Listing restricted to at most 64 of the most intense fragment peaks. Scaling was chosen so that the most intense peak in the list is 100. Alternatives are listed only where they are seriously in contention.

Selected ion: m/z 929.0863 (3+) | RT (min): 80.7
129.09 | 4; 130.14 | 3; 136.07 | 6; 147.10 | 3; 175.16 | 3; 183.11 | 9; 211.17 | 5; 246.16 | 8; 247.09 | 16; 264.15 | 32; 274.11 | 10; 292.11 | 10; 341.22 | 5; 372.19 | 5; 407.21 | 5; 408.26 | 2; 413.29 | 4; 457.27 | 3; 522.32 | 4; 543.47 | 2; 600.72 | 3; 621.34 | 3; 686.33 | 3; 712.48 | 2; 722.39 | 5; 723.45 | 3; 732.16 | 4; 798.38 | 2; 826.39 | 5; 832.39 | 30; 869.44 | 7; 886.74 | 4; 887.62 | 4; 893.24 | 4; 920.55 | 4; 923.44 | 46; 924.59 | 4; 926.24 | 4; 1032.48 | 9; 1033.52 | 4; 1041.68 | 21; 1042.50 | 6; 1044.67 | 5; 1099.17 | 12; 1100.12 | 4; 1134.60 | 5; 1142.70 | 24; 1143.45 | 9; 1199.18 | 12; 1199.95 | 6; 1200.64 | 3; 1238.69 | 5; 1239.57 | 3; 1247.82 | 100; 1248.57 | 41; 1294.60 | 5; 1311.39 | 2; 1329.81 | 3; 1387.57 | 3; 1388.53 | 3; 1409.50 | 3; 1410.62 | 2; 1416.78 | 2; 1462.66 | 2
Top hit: QYPLSDYRQPQDFDYFTVDMEK (99%)
Mods: none
Chemical formula: C126H177N29O41S
Calculated mass: 2784.2377 Da
Precursor error: -0.2 ppm
Explained intensity: 65%
Bond coverage: 14 of 21
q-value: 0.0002
Order not shown by the fragments: Q1-Y2, Y7-Q11, F13-D14, M20-E21
Fragment assignments:
y20^2 1247.82
precursor-H2O^3 923.44
a2 264.15
y20^3 832.39
y18^2 1142.70
y16^2 1041.68
y19^2 1199.18
y17^2 1099.17
b2 292.11
b2-H2O 274.11
y8 1032.48
y7 869.44
imm. Y 136.07
b3-NH3 372.19
y6 722.39
y3 407.21
y20-H2O^2 1238.69
y10 1294.60
y4 522.32
y8 isotope 1033.52
y1-H2O 129.09
y5 621.34
y1 147.10
y6 isotope 723.45
b6-H2O 686.33
y11 1409.50
y11 isotope 1410.62

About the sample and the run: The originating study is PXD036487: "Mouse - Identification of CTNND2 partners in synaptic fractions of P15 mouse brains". Taxonomy: Mus musculus. Recorded for this sample: strain: Swiss; material: brain synaptic membrane fraction; time: postnatal day 15. Digest: trypsin. The measurements used Orbitrap Fusion as the mass spectrometer and HCD for fragmentation. MS2 resolution: low (0.5 m/z tolerance).